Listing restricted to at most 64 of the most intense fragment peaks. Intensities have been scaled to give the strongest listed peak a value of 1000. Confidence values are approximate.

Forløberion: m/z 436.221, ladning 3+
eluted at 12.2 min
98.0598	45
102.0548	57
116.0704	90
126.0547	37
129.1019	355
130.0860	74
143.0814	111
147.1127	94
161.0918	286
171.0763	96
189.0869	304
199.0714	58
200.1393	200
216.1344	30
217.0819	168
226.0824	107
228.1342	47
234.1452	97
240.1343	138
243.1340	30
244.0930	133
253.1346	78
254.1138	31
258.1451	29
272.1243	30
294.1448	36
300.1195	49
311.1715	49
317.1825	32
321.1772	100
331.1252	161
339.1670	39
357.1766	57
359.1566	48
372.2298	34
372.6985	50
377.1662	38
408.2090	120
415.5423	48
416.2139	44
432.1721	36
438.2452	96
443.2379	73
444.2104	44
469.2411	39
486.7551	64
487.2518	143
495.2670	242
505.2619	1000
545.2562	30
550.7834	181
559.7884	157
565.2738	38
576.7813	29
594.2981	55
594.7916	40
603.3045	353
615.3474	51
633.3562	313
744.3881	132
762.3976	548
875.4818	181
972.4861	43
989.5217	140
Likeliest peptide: TSENIEKPSSSK
Confidence in the match: very high
Modified residues: none
Elemental formula: C53H91N15O23
Theoretical neutral mass: 1305.6412 Da
Neutral mass: 1305.641 Da
Order not fixed by the main ion series: none
Explained peaks: {"505.26": "y(5)", "762.40": "y(7)", "129.10": "y(1)-H2O", "603.30": "y(11) 2+", "633.36": "y(6)", "189.09": "b(2)", "161.09": "y(3) 2+", "495.27": "y(9) 2+", "200.14": "internal NI-CO", "875.48": "y(8)", "550.78": "y(10)-H2O 2+", "217.08": "internal SE", "331.13": "internal SEN", "559.79": "y(10) 2+", "487.25": "y(5)-H2O", "989.52": "y(9)", "240.13": "internal EK-H2O", "244.09": "internal EN", "744.39": "y(7)-H2O", "408.21": "y(4)", "226.08": "internal EN-H2O", "321.18": "y(3)", "234.15": "y(2)", "171.08": "b(2)-H2O", "438.25": "y(8) 2+", "147.11": "y(1)", "253.13": "y(5) 2+", "130.09": "y(1)-NH3", "486.76": "y(9)-NH3 2+", "199.07": "internal SE-H2O", "102.05": "immonium E", "357.18": "internal ENI", "594.30": "y(11)-H2O 2+", "615.35": "y(6)-H2O", "372.70": "y(7)-H2O 2+", "300.12": "b(3)-H2O", "359.16": "internal PSSS", "228.13": "internal NI", "444.21": "internal SENI", "594.79": "y(11)-NH3 2+", "339.17": "internal ENI-H2O", "432.17": "b(4)", "317.18": "y(6) 2+", "254.11": "internal PSS-H2O", "545.26": "b(5)", "243.13": "internal IE", "272.12": "internal PSS", "216.13": "y(2)-H2O", "258.15": "internal EK"}

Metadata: Derived from Lathyrus oleraceus. The sample: material: chloroplast membrane fraction; extract: sucrose gradient membrane fraction, in-gel tryptic digest. The digesting enzyme was trypsin. Spectra from Orbitrap Eclipse.